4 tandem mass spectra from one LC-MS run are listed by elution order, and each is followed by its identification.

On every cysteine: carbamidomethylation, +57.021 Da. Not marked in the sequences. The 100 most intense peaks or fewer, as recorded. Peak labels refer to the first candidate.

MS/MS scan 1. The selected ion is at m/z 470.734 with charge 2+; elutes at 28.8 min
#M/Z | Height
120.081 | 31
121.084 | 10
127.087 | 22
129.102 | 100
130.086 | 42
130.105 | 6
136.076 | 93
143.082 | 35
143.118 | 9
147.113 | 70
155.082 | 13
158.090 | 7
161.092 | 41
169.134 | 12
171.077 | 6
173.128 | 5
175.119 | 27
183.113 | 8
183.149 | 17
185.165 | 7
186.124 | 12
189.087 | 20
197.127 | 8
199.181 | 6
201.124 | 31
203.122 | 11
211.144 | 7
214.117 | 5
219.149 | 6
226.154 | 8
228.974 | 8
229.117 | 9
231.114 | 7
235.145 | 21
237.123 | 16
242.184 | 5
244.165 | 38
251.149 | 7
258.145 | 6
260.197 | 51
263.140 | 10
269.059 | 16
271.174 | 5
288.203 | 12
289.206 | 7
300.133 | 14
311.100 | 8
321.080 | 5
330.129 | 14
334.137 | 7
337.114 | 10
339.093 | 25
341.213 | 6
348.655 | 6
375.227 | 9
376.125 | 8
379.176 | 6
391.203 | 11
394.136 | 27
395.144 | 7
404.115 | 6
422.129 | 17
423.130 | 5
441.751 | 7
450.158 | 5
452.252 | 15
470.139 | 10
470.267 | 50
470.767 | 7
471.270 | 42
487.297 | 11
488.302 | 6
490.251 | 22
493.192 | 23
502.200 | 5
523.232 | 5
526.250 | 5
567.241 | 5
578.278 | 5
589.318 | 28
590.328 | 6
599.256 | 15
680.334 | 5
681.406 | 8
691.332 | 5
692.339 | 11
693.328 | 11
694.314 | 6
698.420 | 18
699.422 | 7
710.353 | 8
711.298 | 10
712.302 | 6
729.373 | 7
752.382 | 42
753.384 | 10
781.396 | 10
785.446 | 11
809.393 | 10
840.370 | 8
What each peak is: 129.102 [y1-H2O], 136.076 [Y immonium], 147.113 [y1], 260.197 [y2], 130.086 [y1-NH3], 752.382 [y6], 161.092 [a2], 589.318 [y5], 493.192 [internal-YVDD], 490.251 [y4], 189.087 [b2], 330.129 [internal-VDD], 753.384 [y6 M+1], 375.227 [y3], 334.137 [b3-H2O], 171.077 [b2-H2O], 130.105 [y1-H2O M+1], 242.184 [y2-H2O]
Candidate: STYVDDIK
Posterior probability: 99%
Observed mass: 939.453 Da

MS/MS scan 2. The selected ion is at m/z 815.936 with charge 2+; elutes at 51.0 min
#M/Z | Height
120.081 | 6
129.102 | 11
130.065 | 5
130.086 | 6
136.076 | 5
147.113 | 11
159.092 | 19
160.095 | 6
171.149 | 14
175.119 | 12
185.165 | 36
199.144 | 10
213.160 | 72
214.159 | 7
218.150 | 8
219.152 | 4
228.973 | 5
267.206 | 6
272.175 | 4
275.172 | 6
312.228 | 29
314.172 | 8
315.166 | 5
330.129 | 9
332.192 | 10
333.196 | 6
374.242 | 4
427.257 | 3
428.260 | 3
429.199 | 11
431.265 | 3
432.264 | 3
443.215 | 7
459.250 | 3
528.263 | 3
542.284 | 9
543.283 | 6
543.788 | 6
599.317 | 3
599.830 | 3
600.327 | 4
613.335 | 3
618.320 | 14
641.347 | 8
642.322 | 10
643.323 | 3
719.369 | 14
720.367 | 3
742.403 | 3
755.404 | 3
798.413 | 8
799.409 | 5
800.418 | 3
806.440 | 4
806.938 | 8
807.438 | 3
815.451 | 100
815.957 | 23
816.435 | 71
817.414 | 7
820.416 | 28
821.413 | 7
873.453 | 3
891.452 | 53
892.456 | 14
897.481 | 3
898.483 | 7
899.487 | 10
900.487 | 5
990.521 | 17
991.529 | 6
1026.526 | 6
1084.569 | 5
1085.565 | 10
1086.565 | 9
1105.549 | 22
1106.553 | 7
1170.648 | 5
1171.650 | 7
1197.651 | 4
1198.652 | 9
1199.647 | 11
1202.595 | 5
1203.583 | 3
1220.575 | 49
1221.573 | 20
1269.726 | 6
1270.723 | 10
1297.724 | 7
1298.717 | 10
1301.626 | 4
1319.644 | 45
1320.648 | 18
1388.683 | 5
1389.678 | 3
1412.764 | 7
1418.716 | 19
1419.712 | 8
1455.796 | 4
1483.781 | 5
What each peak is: 213.160 [b2], 891.452 [y9], 1220.575 [y12], 1319.644 [y13], 185.165 [a2], 312.228 [b3], 820.416 [y8], 1105.549 [y11], 1221.573 [y12 M+1], 1418.716 [y14], 1320.648 [y13 M+1], 990.521 [y10], 618.320 [y6], 719.369 [y7], 171.149 [internal-VV-CO], 892.456 [y9 M+1], 175.119 [y1], 429.199 [internal-VVDD], 199.144 [internal-VV], 330.129 [internal-VDD], 641.347 [b6], 314.172 [internal-VVD], 1419.712 [y14 M+1], 1106.553 [y11 M+1], 821.413 [y8 M+1], 991.529 [y10 M+1], 315.166 [internal-GGSL], 1301.626 [y13-H2O], 427.257 [internal-LVVD], 720.367 [y7 M+1]
Candidate: VLVVDDVATTGGSLER
Posterior probability: 99%
Observed mass: 1629.857 Da

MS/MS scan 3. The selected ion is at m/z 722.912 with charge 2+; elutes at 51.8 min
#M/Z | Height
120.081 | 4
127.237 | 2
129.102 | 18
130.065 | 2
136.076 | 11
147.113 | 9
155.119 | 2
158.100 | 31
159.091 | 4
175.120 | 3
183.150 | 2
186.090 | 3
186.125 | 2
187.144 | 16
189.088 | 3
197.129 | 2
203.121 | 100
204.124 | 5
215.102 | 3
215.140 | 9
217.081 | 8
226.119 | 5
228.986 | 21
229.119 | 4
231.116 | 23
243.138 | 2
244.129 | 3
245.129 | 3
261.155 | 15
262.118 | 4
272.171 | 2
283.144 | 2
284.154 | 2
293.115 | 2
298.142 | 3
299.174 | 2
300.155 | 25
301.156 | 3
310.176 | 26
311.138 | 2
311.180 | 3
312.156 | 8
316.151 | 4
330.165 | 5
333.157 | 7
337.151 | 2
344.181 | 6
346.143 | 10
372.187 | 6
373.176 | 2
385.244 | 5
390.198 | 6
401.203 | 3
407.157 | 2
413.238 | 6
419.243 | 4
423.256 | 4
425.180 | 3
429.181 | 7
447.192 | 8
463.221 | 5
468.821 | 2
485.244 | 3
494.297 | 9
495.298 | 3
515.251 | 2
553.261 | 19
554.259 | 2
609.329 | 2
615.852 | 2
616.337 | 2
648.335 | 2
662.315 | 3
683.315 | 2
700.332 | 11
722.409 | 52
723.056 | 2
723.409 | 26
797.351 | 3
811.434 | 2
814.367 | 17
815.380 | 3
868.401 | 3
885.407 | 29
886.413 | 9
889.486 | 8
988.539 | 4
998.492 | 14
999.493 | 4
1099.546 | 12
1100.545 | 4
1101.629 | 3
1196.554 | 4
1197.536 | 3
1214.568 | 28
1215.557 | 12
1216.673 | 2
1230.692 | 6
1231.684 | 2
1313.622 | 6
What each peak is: 187.144 [a2], 215.140 [b2], 889.486 [y7], 1230.692 [y10], 344.181 [b3], 419.243 [y3], 988.539 [y8], 120.081 [F immonium], 1101.629 [y9], 175.120 [y1], 615.852 [y10^2], 197.129 [b2-H2O]
Candidate: TIELVDNLKPFR
Posterior probability: 90%
Observed mass: 1443.809 Da

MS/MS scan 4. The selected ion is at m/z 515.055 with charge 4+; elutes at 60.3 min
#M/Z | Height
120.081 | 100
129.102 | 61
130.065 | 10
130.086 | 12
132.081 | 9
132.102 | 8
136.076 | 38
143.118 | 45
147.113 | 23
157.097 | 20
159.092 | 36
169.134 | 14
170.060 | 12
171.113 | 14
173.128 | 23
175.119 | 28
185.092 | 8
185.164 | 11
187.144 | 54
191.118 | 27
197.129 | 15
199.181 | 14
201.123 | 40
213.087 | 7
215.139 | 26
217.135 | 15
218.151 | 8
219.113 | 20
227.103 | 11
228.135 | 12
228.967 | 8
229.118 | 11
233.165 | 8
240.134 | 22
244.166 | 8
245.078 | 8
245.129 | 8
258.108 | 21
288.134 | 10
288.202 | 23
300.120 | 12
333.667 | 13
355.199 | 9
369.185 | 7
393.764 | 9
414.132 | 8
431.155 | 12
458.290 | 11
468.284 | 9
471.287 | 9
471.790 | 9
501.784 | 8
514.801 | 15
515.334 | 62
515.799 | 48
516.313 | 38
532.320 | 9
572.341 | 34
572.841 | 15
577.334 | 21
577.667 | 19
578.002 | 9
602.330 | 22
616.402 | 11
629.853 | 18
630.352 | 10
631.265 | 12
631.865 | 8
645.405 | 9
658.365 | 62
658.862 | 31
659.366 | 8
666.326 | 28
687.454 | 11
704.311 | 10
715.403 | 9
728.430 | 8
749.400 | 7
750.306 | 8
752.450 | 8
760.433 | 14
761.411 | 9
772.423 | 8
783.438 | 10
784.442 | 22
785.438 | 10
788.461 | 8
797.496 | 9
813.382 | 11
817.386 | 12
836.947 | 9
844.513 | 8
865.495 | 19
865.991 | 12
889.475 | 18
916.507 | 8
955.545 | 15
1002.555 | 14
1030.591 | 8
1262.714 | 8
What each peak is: 120.081 [F immonium], 129.102 [y1-H2O], 187.144 [a2], 215.139 [b2], 147.113 [y1], 577.334 [y14^3], 865.495 [y14^2], 577.667 [y14^3 M+1], 889.475 [y7], 197.129 [b2-H2O], 1002.555 [y8], 760.433 [y6], 865.991 [y14^2 M+1], 130.086 [y1-NH3], 578.002 [y14^3 M+2], 468.284 [internal-IPEK], 645.405 [y5], 532.320 [y4], 355.199 [internal-PEK], 752.450 [y12^2], 631.865 [y10^2], 1262.714 [y10], 501.784 [y8^2]
Candidate: ITIPEKIFLLEDLQTRK
Posterior probability: 99%
Observed mass: 2056.191 Da

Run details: Recorded for this sample: organism: Metallosphaera javensis; material: whole cells; treatment: none (host monoculture). The proteins were cleaved with trypsin. MS instrument: Orbitrap Exploris 480 | fragmentation: HCD.